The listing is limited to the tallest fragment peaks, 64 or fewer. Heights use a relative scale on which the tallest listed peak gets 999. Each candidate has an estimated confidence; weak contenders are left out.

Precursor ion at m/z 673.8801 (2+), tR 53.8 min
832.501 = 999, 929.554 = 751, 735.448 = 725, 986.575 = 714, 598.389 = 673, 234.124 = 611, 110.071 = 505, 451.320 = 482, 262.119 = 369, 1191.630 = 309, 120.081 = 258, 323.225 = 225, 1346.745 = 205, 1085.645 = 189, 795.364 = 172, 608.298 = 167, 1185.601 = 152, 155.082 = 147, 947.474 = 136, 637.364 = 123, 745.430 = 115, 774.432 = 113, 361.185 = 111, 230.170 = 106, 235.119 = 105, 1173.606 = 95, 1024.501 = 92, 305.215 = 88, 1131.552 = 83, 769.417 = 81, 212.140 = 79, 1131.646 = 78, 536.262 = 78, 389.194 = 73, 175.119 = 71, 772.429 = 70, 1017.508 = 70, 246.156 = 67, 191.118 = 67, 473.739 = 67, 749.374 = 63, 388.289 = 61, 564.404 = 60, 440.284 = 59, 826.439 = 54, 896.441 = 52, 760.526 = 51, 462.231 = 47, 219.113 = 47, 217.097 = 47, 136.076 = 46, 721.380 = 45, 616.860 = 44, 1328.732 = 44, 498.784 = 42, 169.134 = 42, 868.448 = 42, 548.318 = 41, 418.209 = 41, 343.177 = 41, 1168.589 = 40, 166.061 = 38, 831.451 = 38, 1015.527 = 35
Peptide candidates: {"NFVGPPHFK[+304.2071]": 0.99}
Modified residues: a TMTpro tag on K9; Elemental formula: C59[13C]7H96N14[15N]2O14; Calculated monoisotopic mass: 1345.7467 Da; Explained intensity: 66%; Bonds covered: 8 of 8; Protein match: Cytoplasmic FMR1-interacting protein (Cyfip2, A0A0G2JT63); Neutral mass: 1345.746 Da; Residues whose order the peaks leave open: none
Ion assignments:
* 832.501 = y(4)
* 929.554 = y(5)
* 735.448 = y(3)
* 986.575 = y(6)
* 598.389 = y(2)
* 234.124 = a(2)
* 110.071 = H immonium
* 451.320 = y(1)
* 262.119 = b(2)
* 120.081 = F immonium
* 1085.645 = y(7)
* 155.082 = internal GP
* 361.185 = b(3)
* 235.119 = internal PH
* 305.215 = whole tag
* 389.194 = internal GPPH
* 749.374 = b(7)
* 896.441 = b(8)
* 721.380 = a(7)
* 616.860 = y(8)++
* 868.448 = a(8)
* 418.209 = b(4)
* 343.177 = b(3)-H2O

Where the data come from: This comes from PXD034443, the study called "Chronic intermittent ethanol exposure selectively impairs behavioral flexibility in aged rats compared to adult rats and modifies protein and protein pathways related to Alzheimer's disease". The origin of the sample is Rattus norvegicus. Experimental condition: material: hippocampus; time: young adult (8 weeks old at start); tmt mix: ethanol gavage and water gavage rats; fraction: 5. Protease used: trypsin. The mass spectrometer was Q Exactive HF.